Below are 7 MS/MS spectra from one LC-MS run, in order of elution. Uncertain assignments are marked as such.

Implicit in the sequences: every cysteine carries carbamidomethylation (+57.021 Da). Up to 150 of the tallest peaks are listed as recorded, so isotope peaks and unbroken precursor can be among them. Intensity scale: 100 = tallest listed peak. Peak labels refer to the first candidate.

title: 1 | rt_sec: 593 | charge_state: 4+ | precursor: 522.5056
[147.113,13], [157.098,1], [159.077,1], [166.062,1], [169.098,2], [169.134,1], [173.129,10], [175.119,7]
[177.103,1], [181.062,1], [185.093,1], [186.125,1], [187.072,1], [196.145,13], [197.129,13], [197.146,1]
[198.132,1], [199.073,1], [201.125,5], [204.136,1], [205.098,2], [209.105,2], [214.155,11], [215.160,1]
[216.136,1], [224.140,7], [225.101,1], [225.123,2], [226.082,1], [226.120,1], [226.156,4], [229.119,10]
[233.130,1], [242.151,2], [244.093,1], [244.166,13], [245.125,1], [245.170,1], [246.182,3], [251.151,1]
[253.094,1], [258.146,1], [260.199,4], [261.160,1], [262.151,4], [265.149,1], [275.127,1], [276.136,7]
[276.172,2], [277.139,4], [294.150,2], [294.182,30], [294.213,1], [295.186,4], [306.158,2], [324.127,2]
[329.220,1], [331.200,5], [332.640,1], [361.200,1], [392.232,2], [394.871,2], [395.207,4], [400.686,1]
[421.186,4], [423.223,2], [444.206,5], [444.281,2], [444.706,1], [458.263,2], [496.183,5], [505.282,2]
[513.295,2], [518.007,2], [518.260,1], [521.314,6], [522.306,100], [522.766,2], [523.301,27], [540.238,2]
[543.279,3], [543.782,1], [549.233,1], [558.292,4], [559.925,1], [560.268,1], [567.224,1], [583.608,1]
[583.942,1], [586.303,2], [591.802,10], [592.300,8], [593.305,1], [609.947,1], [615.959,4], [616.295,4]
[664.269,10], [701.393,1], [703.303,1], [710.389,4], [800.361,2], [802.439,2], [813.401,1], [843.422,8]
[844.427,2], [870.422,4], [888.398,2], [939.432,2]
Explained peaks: y1 at 147.113, y2 at 244.166, y3 at 331.200, y4 at 444.281, y6 at 710.389, y7 at 870.422, y9(2+) at 543.279, y10(2+) at 591.802, y10(3+) at 394.871, y14(3+) at 559.925, y15(3+) at 583.608, y16(3+) at 615.959, b2 at 242.151, y2-H2O at 226.156, y3-H2O(2+) at 157.098, b2-H2O at 224.140, b2-NH3 at 225.123, b4-H2O at 392.232, b5-H2O(2+) at 265.149, b8-NH3 at 888.398, b8-H2O(2+) at 444.206, a2 at 214.155, precursor-H2O(4+) at 518.007, precursor-NH3(4+) at 518.260, int. PAH at 306.158, int. PAHD at 421.186, int. HDQD at 496.183, int. PAHDQD at 664.269, a2 M+1 at 215.160, y2 M+1 at 245.170, b8-H2O(2+) M+1 at 444.706, y9(2+) M+1 at 543.782, y15(3+) M+1 at 583.942, y10(2+) M+1 at 592.300, y16(3+) M+1 at 616.295
Likeliest peptide: QLPAHDQDPSKCHELSPK (confident, 99%)
From protein: Testin (Tes, P47226) | Neutral mass: 2085.993 Da

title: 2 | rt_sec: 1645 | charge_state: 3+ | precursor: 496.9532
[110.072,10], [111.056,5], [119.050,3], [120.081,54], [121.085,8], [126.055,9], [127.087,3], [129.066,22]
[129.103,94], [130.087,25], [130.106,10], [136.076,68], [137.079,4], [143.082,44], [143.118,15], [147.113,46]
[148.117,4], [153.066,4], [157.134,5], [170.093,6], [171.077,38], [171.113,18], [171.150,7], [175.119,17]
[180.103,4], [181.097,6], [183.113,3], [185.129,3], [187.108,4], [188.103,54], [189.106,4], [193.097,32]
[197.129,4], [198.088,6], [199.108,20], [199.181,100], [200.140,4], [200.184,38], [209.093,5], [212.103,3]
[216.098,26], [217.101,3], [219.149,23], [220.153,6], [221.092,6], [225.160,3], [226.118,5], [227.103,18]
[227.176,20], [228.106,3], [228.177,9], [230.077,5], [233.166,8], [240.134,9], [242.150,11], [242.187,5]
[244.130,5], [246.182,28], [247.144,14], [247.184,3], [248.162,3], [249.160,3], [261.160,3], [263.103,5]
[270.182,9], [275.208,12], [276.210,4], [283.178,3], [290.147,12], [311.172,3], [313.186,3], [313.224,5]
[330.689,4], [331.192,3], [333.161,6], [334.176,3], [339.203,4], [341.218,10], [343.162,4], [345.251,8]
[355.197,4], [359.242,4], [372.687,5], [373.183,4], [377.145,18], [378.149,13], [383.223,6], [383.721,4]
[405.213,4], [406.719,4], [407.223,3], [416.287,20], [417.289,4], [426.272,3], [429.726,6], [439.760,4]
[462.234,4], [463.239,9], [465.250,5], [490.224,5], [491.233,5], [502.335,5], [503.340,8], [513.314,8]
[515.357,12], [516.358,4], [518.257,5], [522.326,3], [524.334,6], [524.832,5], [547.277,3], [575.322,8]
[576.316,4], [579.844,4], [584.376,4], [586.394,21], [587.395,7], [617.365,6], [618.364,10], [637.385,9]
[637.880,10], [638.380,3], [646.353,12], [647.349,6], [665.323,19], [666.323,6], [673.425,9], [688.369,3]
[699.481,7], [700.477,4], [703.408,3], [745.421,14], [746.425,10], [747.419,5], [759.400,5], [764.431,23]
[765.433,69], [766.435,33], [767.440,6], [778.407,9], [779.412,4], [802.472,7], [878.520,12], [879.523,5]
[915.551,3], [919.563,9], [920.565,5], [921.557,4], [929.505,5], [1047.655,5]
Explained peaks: y1 at 147.113, y2 at 246.182, y3 at 345.251, y4 at 416.287, y5 at 515.357, y6 at 586.394, y7 at 699.481, y9 at 919.563, y10 at 1047.655, y10(2+) at 524.334, y12(2+) at 637.385, b2 at 216.098, y1-H2O at 129.103, y1-NH3 at 130.087, y11-H2O(2+) at 579.844, b2-H2O at 198.088, a2 at 188.103, int. AVA at 242.150, int. VAV at 270.182, int. GYL at 334.176, int. AVAV at 341.218, int. PEK at 355.197, int. GYLA at 405.213, int. PEKGYL at 688.369, immonium Y at 136.076, y1-H2O M+1 at 130.106, immonium Y M+1 at 137.079, y1 M+1 at 148.117, a2 M+1 at 189.106, b2 M+1 at 217.101, y2 M+1 at 247.184, y4 M+1 at 417.289, y5 M+1 at 516.358, y10(2+) M+1 at 524.832, y6 M+1 at 587.395, y7 M+1 at 700.477, y9 M+1 at 920.565
Likeliest peptide: NTPEKGYLAVAVVK (confident, 99%)
From protein: Serotransferrin (TF, Q29443) | Neutral mass: 1487.838 Da

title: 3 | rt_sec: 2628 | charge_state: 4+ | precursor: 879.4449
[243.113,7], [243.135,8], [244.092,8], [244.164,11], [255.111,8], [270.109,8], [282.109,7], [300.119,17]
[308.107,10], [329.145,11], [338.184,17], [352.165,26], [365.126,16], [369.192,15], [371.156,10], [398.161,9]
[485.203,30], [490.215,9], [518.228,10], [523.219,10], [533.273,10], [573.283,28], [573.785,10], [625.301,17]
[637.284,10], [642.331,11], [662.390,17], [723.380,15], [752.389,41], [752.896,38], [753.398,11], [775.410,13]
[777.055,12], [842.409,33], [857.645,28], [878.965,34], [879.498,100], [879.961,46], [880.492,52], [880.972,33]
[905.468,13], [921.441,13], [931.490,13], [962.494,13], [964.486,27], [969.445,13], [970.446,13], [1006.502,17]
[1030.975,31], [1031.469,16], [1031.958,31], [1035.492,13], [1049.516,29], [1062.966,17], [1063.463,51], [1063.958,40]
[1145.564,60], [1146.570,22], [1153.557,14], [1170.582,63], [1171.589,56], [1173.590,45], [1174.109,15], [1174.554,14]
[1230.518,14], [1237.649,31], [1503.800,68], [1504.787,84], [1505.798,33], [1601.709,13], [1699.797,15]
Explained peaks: y6 at 662.390, y8 at 905.468, y9 at 962.494, y10 at 1049.516, y14 at 1503.800, y14(2+) at 752.389, b7 at 723.380, b12 at 1170.582, b21(2+) at 1006.502, y11-NH3 at 1145.564, b10-H2O at 964.486, b11-H2O(2+) at 533.273, b12-NH3 at 1153.557, b13-H2O(2+) at 625.301, int. PSD-H2O at 282.109, int. PSD at 300.119, int. RPD at 369.192, int. PSDA at 371.156, int. PSDAN at 485.203, y14(2+) M+1 at 752.896, y14(2+) M+2 at 753.398, y11-NH3 M+1 at 1146.570, b12 M+1 at 1171.589
Likeliest peptide: APVSRPDATSTSPSDANGTAKPPFLSGENPFATVK (tentative, 60%)
Neutral mass: 3513.750 Da

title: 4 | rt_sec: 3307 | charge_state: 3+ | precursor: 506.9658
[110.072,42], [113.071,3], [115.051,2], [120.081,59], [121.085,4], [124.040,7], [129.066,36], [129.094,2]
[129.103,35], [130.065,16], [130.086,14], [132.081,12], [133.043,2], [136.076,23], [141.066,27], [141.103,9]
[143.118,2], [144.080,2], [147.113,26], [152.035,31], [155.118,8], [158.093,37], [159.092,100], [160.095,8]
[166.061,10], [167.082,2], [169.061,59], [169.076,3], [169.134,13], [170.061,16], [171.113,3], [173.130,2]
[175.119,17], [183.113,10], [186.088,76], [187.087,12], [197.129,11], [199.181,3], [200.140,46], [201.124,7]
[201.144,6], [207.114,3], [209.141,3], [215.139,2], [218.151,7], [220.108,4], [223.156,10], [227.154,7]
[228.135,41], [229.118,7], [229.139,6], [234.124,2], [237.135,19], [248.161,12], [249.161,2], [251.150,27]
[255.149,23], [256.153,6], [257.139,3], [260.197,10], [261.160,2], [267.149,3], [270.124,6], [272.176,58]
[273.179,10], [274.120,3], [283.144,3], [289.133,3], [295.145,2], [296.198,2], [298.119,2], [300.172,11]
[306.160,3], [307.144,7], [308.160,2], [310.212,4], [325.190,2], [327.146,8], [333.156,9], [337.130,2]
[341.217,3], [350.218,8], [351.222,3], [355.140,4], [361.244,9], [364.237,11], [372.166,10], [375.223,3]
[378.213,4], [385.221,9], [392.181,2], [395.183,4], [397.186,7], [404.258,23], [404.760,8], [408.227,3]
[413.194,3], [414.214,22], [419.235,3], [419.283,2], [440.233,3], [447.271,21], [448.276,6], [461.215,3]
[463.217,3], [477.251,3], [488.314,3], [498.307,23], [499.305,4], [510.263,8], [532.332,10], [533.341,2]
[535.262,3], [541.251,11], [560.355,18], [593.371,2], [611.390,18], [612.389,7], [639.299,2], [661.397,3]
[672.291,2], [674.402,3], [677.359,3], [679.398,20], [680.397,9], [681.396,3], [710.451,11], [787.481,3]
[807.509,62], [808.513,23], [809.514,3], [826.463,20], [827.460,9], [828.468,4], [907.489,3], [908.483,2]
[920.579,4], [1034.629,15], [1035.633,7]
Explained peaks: y1 at 147.113, y2 at 248.161, y3 at 361.244, y4 at 498.307, y5 at 611.390, y6 at 710.451, y7 at 807.509, y7(2+) at 404.258, y9 at 1034.629, b2 at 186.088, b3 at 372.166, y1-H2O at 129.103, y1-NH3 at 130.086, y5-H2O at 593.371, b2-NH3 at 169.061, b3-NH3 at 355.140, a2 at 158.093, int. LPV at 310.212, int. INL at 341.217, int. VLH at 350.218, int. LHL at 364.237, int. WIN at 414.214, int. PVLH at 447.271, int. PVLHL at 560.355, immonium H at 110.072, immonium W at 159.092, immonium W M+1 at 160.095, int. VLH M+1 at 351.222, y7(2+) M+1 at 404.760, int. PVLH M+1 at 448.276, y5 M+1 at 612.389, y7 M+1 at 808.513, y7 M+2 at 809.514, y9 M+1 at 1035.633
Likeliest peptide: GQWINLPVLHLTK (confident, 99%)
From protein: Aladin (Aaas, P58742) | Neutral mass: 1517.876 Da

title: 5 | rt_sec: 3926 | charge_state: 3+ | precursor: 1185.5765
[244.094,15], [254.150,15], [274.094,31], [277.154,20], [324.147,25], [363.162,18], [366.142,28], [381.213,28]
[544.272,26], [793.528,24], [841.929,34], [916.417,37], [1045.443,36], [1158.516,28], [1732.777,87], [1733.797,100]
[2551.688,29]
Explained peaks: y3 at 381.213, y4 at 544.272, y7 at 916.417, y8 at 1045.443, y9 at 1158.516, y14 at 1732.777, y2-NH3 at 277.154, b3-H2O at 254.150, int. DQ at 244.094, int. HW at 324.147
Likeliest peptide: IASEFNTLYHWHPLLPDTFNIEDQEYSFK (tentative, 60%)
Neutral mass: 3553.708 Da

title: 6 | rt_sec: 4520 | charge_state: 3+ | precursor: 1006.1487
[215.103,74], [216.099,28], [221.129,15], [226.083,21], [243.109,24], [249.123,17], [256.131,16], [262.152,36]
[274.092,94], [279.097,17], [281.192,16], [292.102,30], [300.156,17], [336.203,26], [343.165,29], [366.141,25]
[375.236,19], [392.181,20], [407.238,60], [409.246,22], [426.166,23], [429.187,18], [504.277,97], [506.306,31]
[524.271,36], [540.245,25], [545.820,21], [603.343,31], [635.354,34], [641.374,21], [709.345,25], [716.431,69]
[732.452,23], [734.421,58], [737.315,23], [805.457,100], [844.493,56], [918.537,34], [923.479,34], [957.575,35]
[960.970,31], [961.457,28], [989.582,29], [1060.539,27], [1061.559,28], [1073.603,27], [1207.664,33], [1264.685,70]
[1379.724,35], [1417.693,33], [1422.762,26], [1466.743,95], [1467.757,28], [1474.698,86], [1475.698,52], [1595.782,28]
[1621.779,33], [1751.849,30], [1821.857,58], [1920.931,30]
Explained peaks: y3 at 409.246, y4 at 524.271, y8 at 923.479, y9 at 1060.539, y12 at 1417.693, y12(2+) at 709.345, y13 at 1474.698, y14 at 1621.779, y16 at 1821.857, y17 at 1920.931, y17(2+) at 960.970, b2 at 215.103, b3 at 343.165, b5-H2O at 540.245, int. VAE at 300.156, int. YDI at 392.181, int. FYD at 426.166, y13 M+1 at 1475.698
Likeliest peptide: DVQNTFYDIVAEFGPMEHTQAVDYVK (fairly confident, 90%)
From protein: NADPH--cytochrome P450 reductase (Por, P37040) | Neutral mass: 3015.424 Da

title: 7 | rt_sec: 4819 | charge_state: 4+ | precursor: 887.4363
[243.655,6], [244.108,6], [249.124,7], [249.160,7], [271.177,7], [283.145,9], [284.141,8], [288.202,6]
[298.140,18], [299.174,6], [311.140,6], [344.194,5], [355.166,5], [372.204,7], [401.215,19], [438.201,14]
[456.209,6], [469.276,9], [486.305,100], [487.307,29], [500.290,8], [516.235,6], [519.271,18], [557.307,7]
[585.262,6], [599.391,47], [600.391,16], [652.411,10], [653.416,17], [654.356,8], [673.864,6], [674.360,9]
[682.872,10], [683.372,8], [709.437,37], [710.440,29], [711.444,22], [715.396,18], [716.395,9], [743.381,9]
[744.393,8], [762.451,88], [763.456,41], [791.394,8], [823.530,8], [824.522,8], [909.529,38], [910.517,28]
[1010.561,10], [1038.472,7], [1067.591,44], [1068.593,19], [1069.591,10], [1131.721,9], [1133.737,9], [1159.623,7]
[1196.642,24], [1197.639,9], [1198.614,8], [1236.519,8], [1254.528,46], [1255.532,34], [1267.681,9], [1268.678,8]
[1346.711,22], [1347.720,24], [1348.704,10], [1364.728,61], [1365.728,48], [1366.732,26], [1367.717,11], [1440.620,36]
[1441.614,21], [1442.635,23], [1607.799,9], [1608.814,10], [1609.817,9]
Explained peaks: y2 at 288.202, y4 at 486.305, y4(2+) at 243.655, y5 at 599.391, y6 at 762.451, y7 at 909.529, y8 at 1010.561, y9 at 1067.591, y10 at 1196.642, y11 at 1267.681, y12 at 1364.728, y12(2+) at 682.872, y14 at 1607.799, b6 at 791.394, b8 at 1038.472, b10 at 1254.528, b11 at 1440.620, y2-NH3 at 271.177, y4-NH3 at 469.276, y12-H2O at 1346.711, y12-NH3 at 1347.720, y12-H2O(2+) at 673.864, y12-NH3(2+) at 674.360, b10-H2O at 1236.519, int. GW at 244.108, int. TF at 249.124, int. FY-CO at 283.145, int. PW at 284.141, int. PAE at 298.140, int. FY at 311.140, int. PAEGT at 456.209, int. PVFGV at 500.290, int. PVFGVG at 557.307, y4 M+1 at 487.307, y5 M+1 at 600.391, y12(2+) M+1 at 683.372, y6 M+1 at 763.456, y9 M+1 at 1068.593, y9 M+2 at 1069.591, y10 M+1 at 1197.639, b10 M+1 at 1255.532, y11 M+1 at 1268.678, y12 M+1 at 1365.728, y12 M+2 at 1366.732, b11 M+1 at 1441.614, y14 M+1 at 1608.814, y14 M+2 at 1609.817
Likeliest peptide: KPWMTFCSSEWPVFGVGWPAEGTFYLPTIR (confident, 99%)
From protein: LOC72520 protein (LOC72520, Q811J2) | Neutral mass: 3545.716 Da

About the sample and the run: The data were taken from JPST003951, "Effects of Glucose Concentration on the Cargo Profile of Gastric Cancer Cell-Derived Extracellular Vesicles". Organism of origin: Mus musculus. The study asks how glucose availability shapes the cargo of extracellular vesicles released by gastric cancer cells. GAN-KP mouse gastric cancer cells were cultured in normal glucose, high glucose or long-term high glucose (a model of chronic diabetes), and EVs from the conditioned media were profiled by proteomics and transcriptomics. Sample details: strain: GAN-KP gastric cancer cells; material: extracellular vesicles from conditioned medium. enzyme=trypsin. MS instrument: Q Exactive.